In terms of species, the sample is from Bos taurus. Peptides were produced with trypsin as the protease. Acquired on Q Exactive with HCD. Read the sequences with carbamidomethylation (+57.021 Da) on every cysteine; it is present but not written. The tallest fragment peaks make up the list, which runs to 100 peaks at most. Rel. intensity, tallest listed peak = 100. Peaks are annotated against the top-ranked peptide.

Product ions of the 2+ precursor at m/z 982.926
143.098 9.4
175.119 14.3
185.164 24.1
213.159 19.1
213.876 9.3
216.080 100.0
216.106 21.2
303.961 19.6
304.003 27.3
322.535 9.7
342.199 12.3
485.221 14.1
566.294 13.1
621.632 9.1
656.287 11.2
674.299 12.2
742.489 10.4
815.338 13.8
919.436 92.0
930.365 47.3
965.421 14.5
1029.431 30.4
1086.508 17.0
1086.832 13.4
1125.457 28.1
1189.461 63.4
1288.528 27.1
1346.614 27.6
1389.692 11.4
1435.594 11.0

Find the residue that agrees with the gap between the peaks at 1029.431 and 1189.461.
The match is cysteine (C) with carbamidomethylation: gap 160.030, residue mass 160.031.

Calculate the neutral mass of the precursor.
M = (m/z − 1.00728) × 2 = 1963.837 Da.

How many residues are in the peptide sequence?
16 amino acid residues.

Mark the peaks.
175.119 = y1 +R | 485.221 = y3 +YM(ox) | 815.338 = y6 +NSE | 930.365 = y7 +D | 1029.431 = y8 +V | 1189.461 = y9 +C | 1288.528 = y10 +V | 213.159 = b2 +VL | 342.199 = b3 +E | 1125.457 = y9-CH4SO | 1086.508 = b10-CH4SO | 185.164 = a2

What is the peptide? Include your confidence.
VLESTM(ox)VCVDNSEYM(ox)R
Estimated confidence: 99%
Lower-ranked matches: n/a

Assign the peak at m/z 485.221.
At m/z 485.221 the ion is y3, which denotes the last 3 residues (YMR), charge 1+.

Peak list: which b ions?
b2 and b3.